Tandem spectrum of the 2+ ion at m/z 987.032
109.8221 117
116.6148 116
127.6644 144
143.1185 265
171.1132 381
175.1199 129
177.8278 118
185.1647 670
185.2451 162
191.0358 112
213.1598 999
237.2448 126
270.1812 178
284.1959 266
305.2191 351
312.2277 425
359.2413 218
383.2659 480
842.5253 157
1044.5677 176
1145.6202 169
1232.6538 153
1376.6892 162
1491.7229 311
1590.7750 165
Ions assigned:
* 213.16 = b2
* 185.16 = a2
* 383.27 = b4
* 312.23 = b3
* 171.11 = int VA
* 1491.72 = y15
* 143.12 = int VA-CO
* 359.24 = y3
* 270.18 = int VVA
* 1044.57 = y10
* 1145.62 = y11
* 1590.78 = y16
* 1376.69 = y14
* 842.53 = y8
* 1232.65 = y12
* 175.12 = y1
Rank 1: IVVAVDGSSTSDLALGEAIR [confident]
Modifications: none
Chemical formula: C84H145N23O31
Backbone bonds with an ion: 11 of 19
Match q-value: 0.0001
Observed mass: 1972.049 Da
Order taken from the database: I1-V2, G7-S8, S11-D12, L13-E17, A18-I19

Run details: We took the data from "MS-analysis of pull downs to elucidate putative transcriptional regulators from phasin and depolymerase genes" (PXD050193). Material from Cupriavidus necator H16 was analysed. Experimental condition: strain: Re2058/pCB113 (derived from H16); material: promoter pull-down eluate from crude protein extract; medium: mineral salts medium with canola oil and urea; treatment: promoter DNA pull-down. The digest was prepared with trypsin. The experiment used Q Exactive HF as its mass spectrometer. Fragment peaks have been charge-reduced to 1+ wherever their charge could be determined.